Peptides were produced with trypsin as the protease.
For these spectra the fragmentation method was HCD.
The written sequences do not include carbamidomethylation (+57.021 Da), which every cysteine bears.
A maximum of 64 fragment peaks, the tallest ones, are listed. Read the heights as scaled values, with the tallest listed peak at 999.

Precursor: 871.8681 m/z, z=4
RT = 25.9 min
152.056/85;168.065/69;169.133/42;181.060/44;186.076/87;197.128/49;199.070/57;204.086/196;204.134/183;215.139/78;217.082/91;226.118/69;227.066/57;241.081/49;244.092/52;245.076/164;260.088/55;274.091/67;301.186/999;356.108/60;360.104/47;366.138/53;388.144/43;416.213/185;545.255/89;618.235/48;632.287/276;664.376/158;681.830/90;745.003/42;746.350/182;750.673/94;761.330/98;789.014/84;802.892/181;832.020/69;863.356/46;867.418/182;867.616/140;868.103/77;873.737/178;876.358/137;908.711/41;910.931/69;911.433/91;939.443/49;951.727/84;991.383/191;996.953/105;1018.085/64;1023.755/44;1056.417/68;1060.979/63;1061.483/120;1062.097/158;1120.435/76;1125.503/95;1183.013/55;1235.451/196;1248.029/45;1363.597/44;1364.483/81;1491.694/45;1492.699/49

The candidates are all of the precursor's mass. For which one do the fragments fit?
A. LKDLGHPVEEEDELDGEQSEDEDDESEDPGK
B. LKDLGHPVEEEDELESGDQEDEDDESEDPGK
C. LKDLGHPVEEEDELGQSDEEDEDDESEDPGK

Option B. The counts of b and y ions that match are 27 for A, 31 for B and 27 for C.

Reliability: firm, 99%
Fragment ions: 169.133: PV-CO internal; 197.128: PV internal; 199.070: ES-H2O internal; 204.134: y2; 217.082: ES internal; 227.066: ED-H2O internal; 244.092: DQ internal; 245.076: ED internal; 260.088: SGD internal; 301.186: y3; 360.104: DED internal; 388.144: SGDQ internal; 416.213: y4; 545.255: y5; 618.235: y11++; 632.287: y6; 664.376: b6; 681.830: b12++; 746.350: b13++; 750.673: b20+++; 761.330: y7; 789.014: b21+++; 802.892: b14++; 832.020: b22+++; 867.418: b15++; 867.616: precursor-NH3++++; 876.358: y8; 908.711: b24+++; 910.931: b16++; 911.433: b16++ isotope; 939.443: b17++; 951.727: b25+++; 991.383: y9; 996.953: b18++; 1023.755: b27+++; 1060.979: b19++; 1061.483: b19++ isotope; 1062.097: b28+++; 1120.435: y10; 1125.503: b20++; 1183.013: b21++; 1235.451: y11; 1364.483: y12; 1491.694: b13; 1492.699: b13 isotope